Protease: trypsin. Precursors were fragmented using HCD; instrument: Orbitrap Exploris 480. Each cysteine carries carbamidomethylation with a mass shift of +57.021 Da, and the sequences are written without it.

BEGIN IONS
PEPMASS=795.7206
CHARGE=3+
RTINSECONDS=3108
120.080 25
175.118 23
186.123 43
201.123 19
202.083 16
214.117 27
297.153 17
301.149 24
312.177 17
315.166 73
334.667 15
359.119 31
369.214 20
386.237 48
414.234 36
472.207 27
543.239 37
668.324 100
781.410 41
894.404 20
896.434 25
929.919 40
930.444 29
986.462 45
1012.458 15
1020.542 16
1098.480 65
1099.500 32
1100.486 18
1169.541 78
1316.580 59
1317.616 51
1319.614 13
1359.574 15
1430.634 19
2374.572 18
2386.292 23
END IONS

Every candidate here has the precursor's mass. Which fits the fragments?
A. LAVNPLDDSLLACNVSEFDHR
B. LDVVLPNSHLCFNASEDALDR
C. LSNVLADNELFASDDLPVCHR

Select C (LSNVLADNELFASDDLPVCHR). The matched b and y ions number 2 for A, 1 for B and 14 for C.

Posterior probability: 99%
Matched peaks: imm(F) at 120.080, y1 at 175.118, internal NV-CO at 186.123, b2 at 201.123, internal SN at 202.083, internal NV at 214.117, b3-H2O at 297.153, internal SNV at 301.149, y2 at 312.177, b3 at 315.166, y5++ at 334.667, internal DNE at 359.119, a4 at 386.237, b4 at 414.234, y3 at 472.207, y5 at 668.324, y6 at 781.410, y15++ at 894.404, y7 at 896.434, y16++ at 929.919, y17++ at 986.462, y10 at 1169.541